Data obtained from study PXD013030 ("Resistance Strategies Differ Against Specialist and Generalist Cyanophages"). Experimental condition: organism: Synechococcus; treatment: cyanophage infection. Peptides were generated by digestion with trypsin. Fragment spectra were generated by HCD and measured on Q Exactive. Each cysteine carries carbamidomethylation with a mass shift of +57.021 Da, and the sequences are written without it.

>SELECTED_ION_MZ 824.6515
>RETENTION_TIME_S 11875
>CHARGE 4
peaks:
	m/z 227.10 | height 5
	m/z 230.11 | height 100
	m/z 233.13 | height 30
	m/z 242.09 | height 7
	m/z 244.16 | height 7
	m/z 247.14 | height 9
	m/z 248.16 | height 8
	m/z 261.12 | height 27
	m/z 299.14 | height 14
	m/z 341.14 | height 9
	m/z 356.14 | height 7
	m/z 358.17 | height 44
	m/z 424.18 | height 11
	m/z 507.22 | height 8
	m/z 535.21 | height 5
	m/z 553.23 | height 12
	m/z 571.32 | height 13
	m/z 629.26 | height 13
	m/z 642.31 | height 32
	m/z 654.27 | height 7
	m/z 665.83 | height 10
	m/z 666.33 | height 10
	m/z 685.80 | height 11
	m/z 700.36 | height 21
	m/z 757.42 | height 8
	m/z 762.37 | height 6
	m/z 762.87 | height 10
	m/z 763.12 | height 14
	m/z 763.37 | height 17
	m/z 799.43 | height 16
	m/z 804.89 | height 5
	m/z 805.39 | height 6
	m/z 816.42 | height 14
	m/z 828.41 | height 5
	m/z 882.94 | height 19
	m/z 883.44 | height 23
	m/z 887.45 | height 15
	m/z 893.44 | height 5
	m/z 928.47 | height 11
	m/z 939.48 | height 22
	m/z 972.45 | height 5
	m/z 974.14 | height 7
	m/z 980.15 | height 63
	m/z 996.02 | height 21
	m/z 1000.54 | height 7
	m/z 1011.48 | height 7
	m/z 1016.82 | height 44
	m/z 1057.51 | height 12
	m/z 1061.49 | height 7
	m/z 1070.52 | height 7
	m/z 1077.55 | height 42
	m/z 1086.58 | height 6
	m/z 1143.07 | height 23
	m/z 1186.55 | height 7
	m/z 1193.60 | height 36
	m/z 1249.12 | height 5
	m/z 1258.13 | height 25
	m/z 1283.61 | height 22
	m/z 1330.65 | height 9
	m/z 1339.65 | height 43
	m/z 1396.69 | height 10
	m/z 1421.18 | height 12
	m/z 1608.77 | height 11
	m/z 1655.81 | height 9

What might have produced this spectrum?
TQQPYYETMYILRPDIPEEEVESHVTK, 99%

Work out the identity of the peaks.
227.10 internal PE, 230.11 b2+, 233.13 internal PY-CO, 248.16 y2+, 261.12 internal PY, 341.14 b3-NH3+, 356.14 internal PEE, 358.17 b3+, 424.18 internal PYY, 553.23 internal PYYE, 571.32 y5+, 642.31 y11++, 654.27 internal PYYET, 700.36 y6+, 799.43 y7+, 804.89 y14++, 805.39 y14++ M+1, 882.94 y15++, 883.44 y15++ M+1, 893.44 y22+++, 928.47 y8+, 939.48 y16++, 980.15 y24+++, 996.02 y17++, 1057.51 y9+, 1077.55 y18++, 1143.07 y19++, 1186.55 y10+, 1193.60 y20++, 1249.12 y21-H2O++, 1258.13 y21++, 1283.61 y11+, 1330.65 y22-H2O++, 1339.65 y22++, 1396.69 y12+, 1421.18 y23++, 1608.77 y14+